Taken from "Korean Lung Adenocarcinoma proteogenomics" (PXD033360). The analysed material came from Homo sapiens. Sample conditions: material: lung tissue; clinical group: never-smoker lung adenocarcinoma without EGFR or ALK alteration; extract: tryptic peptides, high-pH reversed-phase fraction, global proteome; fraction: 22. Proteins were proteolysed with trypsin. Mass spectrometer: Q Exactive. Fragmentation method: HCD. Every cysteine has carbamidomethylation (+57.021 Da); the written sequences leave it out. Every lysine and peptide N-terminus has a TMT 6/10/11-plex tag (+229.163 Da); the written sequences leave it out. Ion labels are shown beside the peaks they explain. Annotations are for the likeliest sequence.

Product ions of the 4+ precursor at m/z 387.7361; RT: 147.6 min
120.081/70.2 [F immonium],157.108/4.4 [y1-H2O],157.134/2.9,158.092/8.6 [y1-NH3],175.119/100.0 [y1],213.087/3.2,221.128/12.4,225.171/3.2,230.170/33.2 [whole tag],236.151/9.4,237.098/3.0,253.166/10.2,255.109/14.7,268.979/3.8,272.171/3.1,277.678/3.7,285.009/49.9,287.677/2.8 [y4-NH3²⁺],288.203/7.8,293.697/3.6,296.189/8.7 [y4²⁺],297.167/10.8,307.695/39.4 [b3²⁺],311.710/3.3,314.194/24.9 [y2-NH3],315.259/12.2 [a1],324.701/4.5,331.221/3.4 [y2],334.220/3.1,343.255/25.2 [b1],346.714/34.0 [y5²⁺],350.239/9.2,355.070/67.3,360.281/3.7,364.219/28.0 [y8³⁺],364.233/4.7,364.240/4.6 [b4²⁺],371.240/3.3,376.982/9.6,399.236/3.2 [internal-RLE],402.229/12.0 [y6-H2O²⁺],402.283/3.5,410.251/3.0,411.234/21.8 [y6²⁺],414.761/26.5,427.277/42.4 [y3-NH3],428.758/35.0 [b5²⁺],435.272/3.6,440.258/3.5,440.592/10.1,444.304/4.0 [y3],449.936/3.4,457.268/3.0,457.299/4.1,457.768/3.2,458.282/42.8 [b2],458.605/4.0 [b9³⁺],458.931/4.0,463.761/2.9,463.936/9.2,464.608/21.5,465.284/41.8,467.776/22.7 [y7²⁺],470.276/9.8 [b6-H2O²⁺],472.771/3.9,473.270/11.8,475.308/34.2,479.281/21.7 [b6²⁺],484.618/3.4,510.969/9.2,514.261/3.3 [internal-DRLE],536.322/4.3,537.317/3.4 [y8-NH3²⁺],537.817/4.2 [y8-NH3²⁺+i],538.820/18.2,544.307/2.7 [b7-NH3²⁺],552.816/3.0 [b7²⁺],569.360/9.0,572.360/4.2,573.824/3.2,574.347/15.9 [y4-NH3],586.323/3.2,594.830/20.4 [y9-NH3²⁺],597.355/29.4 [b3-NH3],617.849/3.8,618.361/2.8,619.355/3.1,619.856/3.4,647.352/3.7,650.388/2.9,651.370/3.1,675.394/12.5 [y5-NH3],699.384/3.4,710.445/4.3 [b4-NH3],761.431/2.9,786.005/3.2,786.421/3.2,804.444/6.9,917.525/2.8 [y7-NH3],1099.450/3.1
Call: LDRLETFLRR (99%)
Modifications: only the fixed ones; Formula: C66[13C]4H119N20[15N]O18; Calculated monoisotopic mass: 1546.9147 Da; Error: +0.4 ppm; Matched intensity: 57%; Organism: Homo sapiens; Stretches of unproven order: none